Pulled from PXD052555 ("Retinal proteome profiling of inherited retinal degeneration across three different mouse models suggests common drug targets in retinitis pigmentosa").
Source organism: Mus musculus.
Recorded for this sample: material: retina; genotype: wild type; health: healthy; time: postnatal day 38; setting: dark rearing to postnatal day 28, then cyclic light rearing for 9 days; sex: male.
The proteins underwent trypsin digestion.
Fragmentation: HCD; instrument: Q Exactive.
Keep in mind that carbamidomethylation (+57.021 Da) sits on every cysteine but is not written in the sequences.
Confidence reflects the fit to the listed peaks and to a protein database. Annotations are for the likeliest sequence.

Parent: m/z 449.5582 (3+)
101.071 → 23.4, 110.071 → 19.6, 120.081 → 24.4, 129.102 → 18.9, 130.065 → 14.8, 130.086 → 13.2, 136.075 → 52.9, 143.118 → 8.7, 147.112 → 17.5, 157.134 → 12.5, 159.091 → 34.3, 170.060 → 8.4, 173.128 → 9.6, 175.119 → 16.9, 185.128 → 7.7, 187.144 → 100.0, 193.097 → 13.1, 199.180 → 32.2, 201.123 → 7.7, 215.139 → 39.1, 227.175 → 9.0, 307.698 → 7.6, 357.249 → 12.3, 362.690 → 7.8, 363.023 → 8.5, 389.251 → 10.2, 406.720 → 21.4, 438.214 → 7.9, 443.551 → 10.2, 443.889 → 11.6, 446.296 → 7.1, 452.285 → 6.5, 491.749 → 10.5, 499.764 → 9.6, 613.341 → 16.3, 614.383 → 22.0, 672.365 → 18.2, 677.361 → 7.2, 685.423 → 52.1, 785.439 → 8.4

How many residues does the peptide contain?
Its length is 11 residues.

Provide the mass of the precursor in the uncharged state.
1345.653 Da; that is (m/z − 1.00728) times 3.

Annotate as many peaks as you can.
y1 +R at 175.12 | y3 +TL at 389.25 | y5 +SH at 613.34 | y7^2+ +AQ at 406.72 | y8^2+ +W at 499.76 | y6-17^2+ at 362.69 | a1 at 101.07 | parent-18^3+ at 443.55 | parent-17^3+ at 443.89 | imm H at 110.07 | imm Y at 136.08 | imm W at 159.09

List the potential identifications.
QGYWAQSHTLR [very high, 99%]

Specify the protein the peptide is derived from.
TBC1 domain family member 24 (Tbc1d24, Q3UUG6), residues 41 to 51.

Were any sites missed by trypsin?
There are none.